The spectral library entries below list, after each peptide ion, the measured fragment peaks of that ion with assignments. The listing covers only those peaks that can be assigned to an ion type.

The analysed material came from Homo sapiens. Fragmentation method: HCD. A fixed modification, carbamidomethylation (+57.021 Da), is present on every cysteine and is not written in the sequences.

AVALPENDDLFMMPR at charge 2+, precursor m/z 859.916
(120.081 9%) "Imm-F"
(143.117 18%) "a2"
(157.133 3%) "int. AL-CO"
(171.112 42%) "b2"
(175.118 7%) "y1"
(185.128 3%) "int. AL"
(199.107 10%) "int. PE-CO"
(201.122 2%) "int. DL-CO"
(227.102 15%) "int. PE"
(229.117 7%) "int. DL"
(242.149 100%) "b3"
(272.172 12%) "y2"
(327.237 9%) "a4"
(340.188 2%) "int. LPE"
(355.232 4%) "b4"
(403.211 9%) "y3"
(456.171 4%) "int. PEND"
(534.252 3%) "y4"
(571.198 7%) "int. PENDD"
(681.317 11%) "y5"
(682.802 26%) "y11^2"
(683.300 28%) "y11^2 isotope"
(739.344 6%) "y12^2"
(794.400 15%) "y6"
(909.423 9%) "y7"
(1024.460 3%) "y8"
(1138.502 8%) "y9"
(1267.541 9%) "y10"
(1364.596 91%) "y11"
(1548.728 3%) "y13"
P(correct): 99%

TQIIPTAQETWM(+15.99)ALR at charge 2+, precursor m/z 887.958
(171.112 3%) "int. PT-CO"
(175.117 9%) "y1"
(181.096 2%) "int. PT-H2O"
(199.106 3%) "int. PT"
(212.101 3%) "b2-H2O"
(213.085 2%) "b2-NH3"
(230.111 100%) "b2"
(242.148 2%) "int. QI"
(288.200 10%) "y2"
(325.184 2%) "b3-H2O"
(343.195 62%) "b3"
(359.236 2%) "y3"
(428.286 2%) "a4"
(456.278 4%) "b4"
(527.245 2%) "int. PTAQE"
(660.320 4%) "y11^2"
(660.822 5%) "y11^2 isotope"
(729.396 3%) "y6-CH4SO"
(793.398 4%) "y6"
(922.441 5%) "y7"
(986.495 2%) "y8-CH4SO"
(1050.495 3%) "y8"
(1255.631 31%) "y11-CH4SO"
(1319.627 26%) "y11"
(1368.715 3%) "y12-CH4SO"
(1432.717 2%) "y12"
P(correct): 99%

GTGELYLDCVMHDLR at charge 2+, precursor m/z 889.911
(136.075 29%) "Imm-Y"
(175.118 29%) "y1"
(198.087 15%) "b3-H2O"
(288.202 100%) "y2"
(300.153 23%) "int. GEL"
(317.145 10%) "a4"
(327.128 17%) "b4-H2O"
(345.139 24%) "b4"
(403.227 23%) "y3"
(430.228 8%) "a5"
(440.212 16%) "b5-H2O"
(458.221 14%) "b5"
(540.285 30%) "y4"
(603.274 16%) "b6-H2O"
(661.304 20%) "y10^2"
(671.325 37%) "y5"
(770.393 18%) "y6"
(930.414 43%) "y7"
(1045.441 83%) "y8"
(1158.536 78%) "y9"
(1321.602 69%) "y10"
(1491.623 18%) "b13"
P(correct): 99%